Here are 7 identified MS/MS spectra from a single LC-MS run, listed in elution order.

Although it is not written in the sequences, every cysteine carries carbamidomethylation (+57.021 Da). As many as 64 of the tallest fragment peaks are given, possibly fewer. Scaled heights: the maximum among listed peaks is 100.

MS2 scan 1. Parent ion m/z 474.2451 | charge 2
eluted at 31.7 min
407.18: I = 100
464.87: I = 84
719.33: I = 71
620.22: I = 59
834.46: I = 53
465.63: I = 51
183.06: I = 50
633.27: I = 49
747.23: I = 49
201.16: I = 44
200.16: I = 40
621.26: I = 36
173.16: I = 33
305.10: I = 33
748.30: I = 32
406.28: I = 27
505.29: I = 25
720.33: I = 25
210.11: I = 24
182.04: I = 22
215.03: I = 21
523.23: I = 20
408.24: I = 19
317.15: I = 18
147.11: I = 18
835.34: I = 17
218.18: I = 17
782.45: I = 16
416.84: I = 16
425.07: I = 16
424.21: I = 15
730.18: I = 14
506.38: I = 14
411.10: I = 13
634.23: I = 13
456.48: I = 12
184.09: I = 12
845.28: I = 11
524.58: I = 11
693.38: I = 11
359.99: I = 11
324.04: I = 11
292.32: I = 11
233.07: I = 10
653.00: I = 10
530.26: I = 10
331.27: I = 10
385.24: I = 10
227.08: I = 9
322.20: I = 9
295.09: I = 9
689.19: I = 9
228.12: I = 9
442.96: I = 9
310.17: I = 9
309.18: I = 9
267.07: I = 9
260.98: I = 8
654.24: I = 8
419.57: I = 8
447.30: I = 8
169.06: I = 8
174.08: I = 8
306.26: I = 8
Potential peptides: {"LSNPEPYK": 0.99}
Explained peaks:
407.18: I = 100 <y3>
464.87: I = 84 <prec-H2O++>
719.33: I = 71 <?>
620.22: I = 59 <?>
834.46: I = 53 <y7>
465.63: I = 51 <?>
183.06: I = 50 <b2-H2O>
633.27: I = 49 <y5>
747.23: I = 49 <y6>
201.16: I = 44 <b2>
200.16: I = 40 <?>
621.26: I = 36 <?>
173.16: I = 33 <a2>
305.10: I = 33 <?>
748.30: I = 32 <?>
406.28: I = 27 <?>
505.29: I = 25 <?>
720.33: I = 25 <?>
210.11: I = 24 <?>
182.04: I = 22 <?>
215.03: I = 21 <?>
523.23: I = 20 <b5-H2O>
408.24: I = 19 <y3 M+1>
317.15: I = 18 <y5++>
147.11: I = 18 <y1>
835.34: I = 17 <y7 M+1>
218.18: I = 17 <?>
782.45: I = 16 <?>
416.84: I = 16 <?>
425.07: I = 16 <?>
424.21: I = 15 <?>
730.18: I = 14 <?>
506.38: I = 14 <?>
411.10: I = 13 <?>
634.23: I = 13 <y5 M+1>
456.48: I = 12 <?>
184.09: I = 12 <?>
845.28: I = 11 <?>
524.58: I = 11 <?>
693.38: I = 11 <?>
359.99: I = 11 <?>
324.04: I = 11 <?>
292.32: I = 11 <?>
233.07: I = 10 <?>
653.00: I = 10 <?>
530.26: I = 10 <?>
331.27: I = 10 <?>
385.24: I = 10 <?>
227.08: I = 9 <?>
322.20: I = 9 <?>
295.09: I = 9 <?>
689.19: I = 9 <?>
228.12: I = 9 <?>
442.96: I = 9 <?>
310.17: I = 9 <y2>
309.18: I = 9 <?>
267.07: I = 9 <?>
260.98: I = 8 <?>
654.24: I = 8 <?>
419.57: I = 8 <?>
447.30: I = 8 <?>
169.06: I = 8 <?>
174.08: I = 8 <?>
306.26: I = 8 <?>

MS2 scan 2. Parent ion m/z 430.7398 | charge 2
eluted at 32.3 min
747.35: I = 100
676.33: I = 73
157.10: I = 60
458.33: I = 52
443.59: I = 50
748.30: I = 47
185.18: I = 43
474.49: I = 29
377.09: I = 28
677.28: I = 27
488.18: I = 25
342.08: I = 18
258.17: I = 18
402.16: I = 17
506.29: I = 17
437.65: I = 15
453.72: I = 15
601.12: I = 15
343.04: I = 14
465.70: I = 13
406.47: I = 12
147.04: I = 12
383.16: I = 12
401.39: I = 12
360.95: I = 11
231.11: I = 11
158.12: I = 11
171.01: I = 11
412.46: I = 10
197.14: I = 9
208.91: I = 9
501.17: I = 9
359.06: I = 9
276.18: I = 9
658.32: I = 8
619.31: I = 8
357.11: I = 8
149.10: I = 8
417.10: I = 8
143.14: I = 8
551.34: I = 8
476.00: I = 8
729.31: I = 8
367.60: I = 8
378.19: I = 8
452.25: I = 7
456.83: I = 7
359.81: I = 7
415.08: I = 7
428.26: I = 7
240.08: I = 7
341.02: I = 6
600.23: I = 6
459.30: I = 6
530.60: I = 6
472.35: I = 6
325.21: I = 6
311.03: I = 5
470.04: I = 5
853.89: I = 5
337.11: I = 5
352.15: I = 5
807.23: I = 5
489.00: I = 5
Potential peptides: {"IAGIETEK": 0.99}
Explained peaks:
747.35: I = 100 <y7>
676.33: I = 73 <y6>
157.10: I = 60 <a2>
458.33: I = 52 <?>
443.59: I = 50 <?>
748.30: I = 47 <y7 M+1>
185.18: I = 43 <b2>
474.49: I = 29 <?>
377.09: I = 28 <y3>
677.28: I = 27 <y6 M+1>
488.18: I = 25 <y4-H2O>
342.08: I = 18 <?>
258.17: I = 18 <y2-H2O>
402.16: I = 17 <?>
506.29: I = 17 <y4>
437.65: I = 15 <?>
453.72: I = 15 <?>
601.12: I = 15 <?>
343.04: I = 14 <?>
465.70: I = 13 <?>
406.47: I = 12 <?>
147.04: I = 12 <y1>
383.16: I = 12 <?>
401.39: I = 12 <?>
360.95: I = 11 <?>
231.11: I = 11 <?>
158.12: I = 11 <?>
171.01: I = 11 <?>
412.46: I = 10 <?>
197.14: I = 9 <?>
208.91: I = 9 <?>
501.17: I = 9 <?>
359.06: I = 9 <?>
276.18: I = 9 <y2>
658.32: I = 8 <y6-H2O>
619.31: I = 8 <y5>
357.11: I = 8 <?>
149.10: I = 8 <?>
417.10: I = 8 <?>
143.14: I = 8 <?>
551.34: I = 8 <?>
476.00: I = 8 <?>
729.31: I = 8 <y7-H2O>
367.60: I = 8 <?>
378.19: I = 8 <y3 M+1>
452.25: I = 7 <?>
456.83: I = 7 <?>
359.81: I = 7 <?>
415.08: I = 7 <?>
428.26: I = 7 <?>
240.08: I = 7 <?>
341.02: I = 6 <?>
600.23: I = 6 <?>
459.30: I = 6 <?>
530.60: I = 6 <?>
472.35: I = 6 <?>
325.21: I = 6 <?>
311.03: I = 5 <?>
470.04: I = 5 <?>
853.89: I = 5 <?>
337.11: I = 5 <b4-H2O>
352.15: I = 5 <?>
807.23: I = 5 <?>
489.00: I = 5 <y4-H2O M+1>

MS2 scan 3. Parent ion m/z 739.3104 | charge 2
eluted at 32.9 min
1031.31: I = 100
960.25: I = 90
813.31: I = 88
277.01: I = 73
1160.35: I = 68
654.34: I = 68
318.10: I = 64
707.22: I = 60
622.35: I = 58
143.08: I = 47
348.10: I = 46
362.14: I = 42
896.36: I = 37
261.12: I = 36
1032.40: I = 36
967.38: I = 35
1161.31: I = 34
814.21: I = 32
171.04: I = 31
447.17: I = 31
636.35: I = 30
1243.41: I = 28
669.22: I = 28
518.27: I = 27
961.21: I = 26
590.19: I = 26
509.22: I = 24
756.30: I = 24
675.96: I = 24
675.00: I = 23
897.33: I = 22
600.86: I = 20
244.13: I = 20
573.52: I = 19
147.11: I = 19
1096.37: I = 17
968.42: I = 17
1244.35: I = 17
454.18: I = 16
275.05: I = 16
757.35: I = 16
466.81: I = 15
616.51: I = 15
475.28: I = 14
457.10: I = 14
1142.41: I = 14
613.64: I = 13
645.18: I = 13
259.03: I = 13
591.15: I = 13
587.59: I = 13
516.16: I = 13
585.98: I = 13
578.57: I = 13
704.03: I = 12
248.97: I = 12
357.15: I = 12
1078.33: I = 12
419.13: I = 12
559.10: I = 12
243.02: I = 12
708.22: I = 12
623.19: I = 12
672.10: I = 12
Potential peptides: {"AVM[+15.9949]EAM[+15.9949]GSCFTNK": 0.99}
Explained peaks:
1031.31: I = 100 <y9>
960.25: I = 90 <y8>
813.31: I = 88 <y7>
277.01: I = 73 <?>
1160.35: I = 68 <y10>
654.34: I = 68 <y11++>
318.10: I = 64 <b3>
707.22: I = 60 <?>
622.35: I = 58 <?>
143.08: I = 47 <a2>
348.10: I = 46 <?>
362.14: I = 42 <y3>
896.36: I = 37 <?>
261.12: I = 36 <y2>
1032.40: I = 36 <y9 M+1>
967.38: I = 35 <?>
1161.31: I = 34 <y10 M+1>
814.21: I = 32 <y7 M+1>
171.04: I = 31 <b2>
447.17: I = 31 <b4>
636.35: I = 30 <?>
1243.41: I = 28 <?>
669.22: I = 28 <y5>
518.27: I = 27 <b5>
961.21: I = 26 <y8 M+1>
590.19: I = 26 <?>
509.22: I = 24 <y4>
756.30: I = 24 <y6>
675.96: I = 24 <?>
675.00: I = 23 <?>
897.33: I = 22 <?>
600.86: I = 20 <?>
244.13: I = 20 <y2-NH3>
573.52: I = 19 <?>
147.11: I = 19 <y1>
1096.37: I = 17 <?>
968.42: I = 17 <?>
1244.35: I = 17 <?>
454.18: I = 16 <?>
275.05: I = 16 <?>
757.35: I = 16 <?>
466.81: I = 15 <?>
616.51: I = 15 <?>
475.28: I = 14 <?>
457.10: I = 14 <?>
1142.41: I = 14 <y10-H2O>
613.64: I = 13 <?>
645.18: I = 13 <?>
259.03: I = 13 <?>
591.15: I = 13 <?>
587.59: I = 13 <?>
516.16: I = 13 <y9++>
585.98: I = 13 <?>
578.57: I = 13 <?>
704.03: I = 12 <?>
248.97: I = 12 <?>
357.15: I = 12 <?>
1078.33: I = 12 <?>
419.13: I = 12 <a4>
559.10: I = 12 <?>
243.02: I = 12 <y2-H2O>
708.22: I = 12 <?>
623.19: I = 12 <?>
672.10: I = 12 <?>

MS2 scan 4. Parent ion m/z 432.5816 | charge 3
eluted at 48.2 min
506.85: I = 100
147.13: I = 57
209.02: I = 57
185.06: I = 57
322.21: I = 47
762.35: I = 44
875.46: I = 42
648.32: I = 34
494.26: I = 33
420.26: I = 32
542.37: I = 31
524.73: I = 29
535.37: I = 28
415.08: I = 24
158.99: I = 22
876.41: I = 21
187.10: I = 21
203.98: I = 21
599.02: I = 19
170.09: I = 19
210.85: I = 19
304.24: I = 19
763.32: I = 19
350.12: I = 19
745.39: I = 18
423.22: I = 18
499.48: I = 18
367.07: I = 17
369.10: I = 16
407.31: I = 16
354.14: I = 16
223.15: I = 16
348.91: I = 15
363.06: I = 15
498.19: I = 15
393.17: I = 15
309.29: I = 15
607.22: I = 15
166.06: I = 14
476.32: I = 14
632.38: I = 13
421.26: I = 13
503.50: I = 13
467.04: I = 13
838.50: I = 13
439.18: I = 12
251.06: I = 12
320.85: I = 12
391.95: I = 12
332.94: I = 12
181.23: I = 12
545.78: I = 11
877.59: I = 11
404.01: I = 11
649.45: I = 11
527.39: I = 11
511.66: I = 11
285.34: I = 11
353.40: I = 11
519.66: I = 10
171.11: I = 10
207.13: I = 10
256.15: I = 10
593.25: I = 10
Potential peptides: {"VLAHLNLDSSVK": 0.99}
Explained peaks:
506.85: I = 100 <y9++>
147.13: I = 57 <y1>
209.02: I = 57 <?>
185.06: I = 57 <a2>
322.21: I = 47 <?>
762.35: I = 44 <y7>
875.46: I = 42 <y8>
648.32: I = 34 <y6 or b6>
494.26: I = 33 <?>
420.26: I = 32 <y4>
542.37: I = 31 <y10++>
524.73: I = 29 <?>
535.37: I = 28 <y5>
415.08: I = 24 <?>
158.99: I = 22 <?>
876.41: I = 21 <?>
187.10: I = 21 <?>
203.98: I = 21 <?>
599.02: I = 19 <y11++>
170.09: I = 19 <?>
210.85: I = 19 <?>
304.24: I = 19 <?>
763.32: I = 19 <y7 M+1>
350.12: I = 19 <?>
745.39: I = 18 <?>
423.22: I = 18 <?>
499.48: I = 18 <?>
367.07: I = 17 <?>
369.10: I = 16 <?>
407.31: I = 16 <?>
354.14: I = 16 <?>
223.15: I = 16 <?>
348.91: I = 15 <?>
363.06: I = 15 <?>
498.19: I = 15 <?>
393.17: I = 15 <?>
309.29: I = 15 <?>
607.22: I = 15 <?>
166.06: I = 14 <?>
476.32: I = 14 <?>
632.38: I = 13 <?>
421.26: I = 13 <?>
503.50: I = 13 <?>
467.04: I = 13 <?>
838.50: I = 13 <?>
439.18: I = 12 <b8++>
251.06: I = 12 <?>
320.85: I = 12 <?>
391.95: I = 12 <?>
332.94: I = 12 <?>
181.23: I = 12 <?>
545.78: I = 11 <?>
877.59: I = 11 <?>
404.01: I = 11 <?>
649.45: I = 11 <?>
527.39: I = 11 <?>
511.66: I = 11 <?>
285.34: I = 11 <?>
353.40: I = 11 <?>
519.66: I = 10 <?>
171.11: I = 10 <?>
207.13: I = 10 <?>
256.15: I = 10 <a3>
593.25: I = 10 <?>

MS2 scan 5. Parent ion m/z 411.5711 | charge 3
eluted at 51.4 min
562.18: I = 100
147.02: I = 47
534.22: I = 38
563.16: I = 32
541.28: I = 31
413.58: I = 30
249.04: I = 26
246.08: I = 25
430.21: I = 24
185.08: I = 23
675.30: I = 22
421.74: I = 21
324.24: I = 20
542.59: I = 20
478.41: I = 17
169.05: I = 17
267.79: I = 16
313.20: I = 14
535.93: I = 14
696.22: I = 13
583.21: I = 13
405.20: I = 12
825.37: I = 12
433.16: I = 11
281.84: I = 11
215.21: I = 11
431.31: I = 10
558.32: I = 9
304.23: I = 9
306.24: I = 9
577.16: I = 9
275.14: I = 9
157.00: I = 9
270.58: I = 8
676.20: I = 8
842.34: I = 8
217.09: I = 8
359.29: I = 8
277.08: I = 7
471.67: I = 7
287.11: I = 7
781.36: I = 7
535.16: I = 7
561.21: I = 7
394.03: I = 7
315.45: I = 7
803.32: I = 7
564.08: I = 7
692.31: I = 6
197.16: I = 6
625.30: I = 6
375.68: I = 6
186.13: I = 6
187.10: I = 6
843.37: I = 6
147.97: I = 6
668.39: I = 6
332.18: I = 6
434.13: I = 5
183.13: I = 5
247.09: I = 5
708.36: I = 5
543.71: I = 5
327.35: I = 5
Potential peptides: {"FREEIQALVK": 0.99}
Explained peaks:
562.18: I = 100 <b4>
147.02: I = 47 <y1>
534.22: I = 38 <a4 or y9-H2O++>
563.16: I = 32 <b4 M+1>
541.28: I = 31 <y5-NH3>
413.58: I = 30 <?>
249.04: I = 26 <?>
246.08: I = 25 <y2>
430.21: I = 24 <y4>
185.08: I = 23 <?>
675.30: I = 22 <b5>
421.74: I = 21 <?>
324.24: I = 20 <?>
542.59: I = 20 <?>
478.41: I = 17 <?>
169.05: I = 17 <?>
267.79: I = 16 <?>
313.20: I = 14 <?>
535.93: I = 14 <?>
696.22: I = 13 <?>
583.21: I = 13 <?>
405.20: I = 12 <?>
825.37: I = 12 <?>
433.16: I = 11 <b3>
281.84: I = 11 <b4++>
215.21: I = 11 <?>
431.31: I = 10 <?>
558.32: I = 9 <y5>
304.23: I = 9 <b2>
306.24: I = 9 <?>
577.16: I = 9 <?>
275.14: I = 9 <?>
157.00: I = 9 <?>
270.58: I = 8 <?>
676.20: I = 8 <b5 M+1>
842.34: I = 8 <?>
217.09: I = 8 <b3++>
359.29: I = 8 <y3>
277.08: I = 7 <?>
471.67: I = 7 <?>
287.11: I = 7 <b2-NH3>
781.36: I = 7 <?>
535.16: I = 7 <?>
561.21: I = 7 <?>
394.03: I = 7 <?>
315.45: I = 7 <?>
803.32: I = 7 <b6>
564.08: I = 7 <?>
692.31: I = 6 <?>
197.16: I = 6 <?>
625.30: I = 6 <?>
375.68: I = 6 <?>
186.13: I = 6 <?>
187.10: I = 6 <?>
843.37: I = 6 <?>
147.97: I = 6 <?>
668.39: I = 6 <?>
332.18: I = 6 <?>
434.13: I = 5 <?>
183.13: I = 5 <?>
247.09: I = 5 <?>
708.36: I = 5 <?>
543.71: I = 5 <?>
327.35: I = 5 <?>

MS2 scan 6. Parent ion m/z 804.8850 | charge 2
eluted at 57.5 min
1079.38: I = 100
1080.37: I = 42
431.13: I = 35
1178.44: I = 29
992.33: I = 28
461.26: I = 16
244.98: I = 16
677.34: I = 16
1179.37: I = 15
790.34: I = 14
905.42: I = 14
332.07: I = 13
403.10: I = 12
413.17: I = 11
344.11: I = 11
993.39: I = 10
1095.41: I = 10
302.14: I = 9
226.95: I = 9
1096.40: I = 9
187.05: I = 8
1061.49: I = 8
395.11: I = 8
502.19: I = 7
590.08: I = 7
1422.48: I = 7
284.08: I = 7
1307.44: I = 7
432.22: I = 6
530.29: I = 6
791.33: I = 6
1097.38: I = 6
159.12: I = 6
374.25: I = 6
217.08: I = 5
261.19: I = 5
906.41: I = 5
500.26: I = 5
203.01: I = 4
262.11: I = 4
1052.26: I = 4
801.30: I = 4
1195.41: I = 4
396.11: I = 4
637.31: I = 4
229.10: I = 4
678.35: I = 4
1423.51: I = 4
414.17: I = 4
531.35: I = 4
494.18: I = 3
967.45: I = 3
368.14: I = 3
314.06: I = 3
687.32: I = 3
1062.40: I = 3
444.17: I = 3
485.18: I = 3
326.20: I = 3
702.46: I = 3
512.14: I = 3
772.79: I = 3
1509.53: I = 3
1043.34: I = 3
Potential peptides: {"VSDEVSSDLSESLNK": 0.99}
Explained peaks:
1079.38: I = 100 <y10>
1080.37: I = 42 <y10 M+1>
431.13: I = 35 <b4>
1178.44: I = 29 <y11>
992.33: I = 28 <y9>
461.26: I = 16 <y4>
244.98: I = 16 <?>
677.34: I = 16 <y6>
1179.37: I = 15 <y11 M+1>
790.34: I = 14 <y7>
905.42: I = 14 <y8>
332.07: I = 13 <?>
403.10: I = 12 <a4>
413.17: I = 11 <b4-H2O>
344.11: I = 11 <?>
993.39: I = 10 <y9 M+1>
1095.41: I = 10 <?>
302.14: I = 9 <b3>
226.95: I = 9 <?>
1096.40: I = 9 <?>
187.05: I = 8 <b2>
1061.49: I = 8 <y10-H2O>
395.11: I = 8 <?>
502.19: I = 7 <a5>
590.08: I = 7 <?>
1422.48: I = 7 <y13>
284.08: I = 7 <b3-H2O>
1307.44: I = 7 <y12>
432.22: I = 6 <b4 M+1>
530.29: I = 6 <b5>
791.33: I = 6 <?>
1097.38: I = 6 <?>
159.12: I = 6 <a2>
374.25: I = 6 <y3>
217.08: I = 5 <?>
261.19: I = 5 <y2>
906.41: I = 5 <y8 M+1>
500.26: I = 5 <?>
203.01: I = 4 <?>
262.11: I = 4 <?>
1052.26: I = 4 <?>
801.30: I = 4 <b8-H2O>
1195.41: I = 4 <?>
396.11: I = 4 <?>
637.31: I = 4 <?>
229.10: I = 4 <?>
678.35: I = 4 <y6 M+1>
1423.51: I = 4 <y13 M+1>
414.17: I = 4 <b4-H2O M+1>
531.35: I = 4 <?>
494.18: I = 3 <?>
967.45: I = 3 <?>
368.14: I = 3 <?>
314.06: I = 3 <?>
687.32: I = 3 <?>
1062.40: I = 3 <?>
444.17: I = 3 <?>
485.18: I = 3 <?>
326.20: I = 3 <?>
702.46: I = 3 <?>
512.14: I = 3 <b5-H2O>
772.79: I = 3 <?>
1509.53: I = 3 <y14>
1043.34: I = 3 <?>

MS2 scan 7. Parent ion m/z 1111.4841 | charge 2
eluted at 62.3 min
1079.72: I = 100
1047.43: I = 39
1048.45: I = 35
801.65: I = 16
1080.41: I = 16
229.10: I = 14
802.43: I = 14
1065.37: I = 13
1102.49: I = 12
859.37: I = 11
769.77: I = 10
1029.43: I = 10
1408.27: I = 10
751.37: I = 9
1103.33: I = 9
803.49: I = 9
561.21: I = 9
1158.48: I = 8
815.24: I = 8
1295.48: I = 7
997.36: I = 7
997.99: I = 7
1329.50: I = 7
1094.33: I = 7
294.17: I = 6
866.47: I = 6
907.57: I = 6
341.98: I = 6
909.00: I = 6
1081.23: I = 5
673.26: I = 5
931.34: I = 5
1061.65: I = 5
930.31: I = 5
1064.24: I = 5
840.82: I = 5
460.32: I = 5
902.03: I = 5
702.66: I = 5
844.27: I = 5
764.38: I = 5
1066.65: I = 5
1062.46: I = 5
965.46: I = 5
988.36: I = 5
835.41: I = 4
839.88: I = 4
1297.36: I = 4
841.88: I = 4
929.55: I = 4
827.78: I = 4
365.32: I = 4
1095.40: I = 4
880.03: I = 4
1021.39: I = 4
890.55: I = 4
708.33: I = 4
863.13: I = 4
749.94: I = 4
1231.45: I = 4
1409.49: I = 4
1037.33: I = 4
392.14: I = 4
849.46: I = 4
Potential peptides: {"VELYDGSYHEVDSSEM[+15.9949]AFK": 0.99}
Explained peaks:
1079.72: I = 100 <?>
1047.43: I = 39 <b9-NH3>
1048.45: I = 35 <?>
801.65: I = 16 <y14++>
1080.41: I = 16 <?>
229.10: I = 14 <b2>
802.43: I = 14 <?>
1065.37: I = 13 <?>
1102.49: I = 12 <prec-H2O++>
859.37: I = 11 <y15++>
769.77: I = 10 <?>
1029.43: I = 10 <y9>
1408.27: I = 10 <?>
751.37: I = 9 <?>
1103.33: I = 9 <?>
803.49: I = 9 <?>
561.21: I = 9 <?>
1158.48: I = 8 <y10>
815.24: I = 8 <y7>
1295.48: I = 7 <y11>
997.36: I = 7 <y17++>
997.99: I = 7 <?>
1329.50: I = 7 <?>
1094.33: I = 7 <?>
294.17: I = 6 <y2>
866.47: I = 6 <?>
907.57: I = 6 <?>
341.98: I = 6 <?>
909.00: I = 6 <?>
1081.23: I = 5 <?>
673.26: I = 5 <?>
931.34: I = 5 <?>
1061.65: I = 5 <?>
930.31: I = 5 <y8>
1064.24: I = 5 <?>
840.82: I = 5 <?>
460.32: I = 5 <?>
902.03: I = 5 <?>
702.66: I = 5 <?>
844.27: I = 5 <?>
764.38: I = 5 <b7>
1066.65: I = 5 <?>
1062.46: I = 5 <?>
965.46: I = 5 <?>
988.36: I = 5 <?>
835.41: I = 4 <?>
839.88: I = 4 <?>
1297.36: I = 4 <?>
841.88: I = 4 <?>
929.55: I = 4 <?>
827.78: I = 4 <?>
365.32: I = 4 <y3>
1095.40: I = 4 <?>
880.03: I = 4 <?>
1021.39: I = 4 <?>
890.55: I = 4 <?>
708.33: I = 4 <?>
863.13: I = 4 <?>
749.94: I = 4 <?>
1231.45: I = 4 <?>
1409.49: I = 4 <?>
1037.33: I = 4 <?>
392.14: I = 4 <?>
849.46: I = 4 <?>

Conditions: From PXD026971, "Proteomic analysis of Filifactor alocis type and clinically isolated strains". Organism of origin: Filifactor alocis. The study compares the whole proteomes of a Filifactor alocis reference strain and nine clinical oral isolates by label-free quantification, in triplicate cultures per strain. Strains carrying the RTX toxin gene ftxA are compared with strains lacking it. Experimental condition: material: cells; medium: fastidious anaerobe agar; time: 3 days; extract: tryptic digest (PreOmics iST). Protease: trypsin. For these measurements the instrument was Orbitrap Fusion and fragmentation was done by HCD. Fragment tolerance: 0.5 m/z.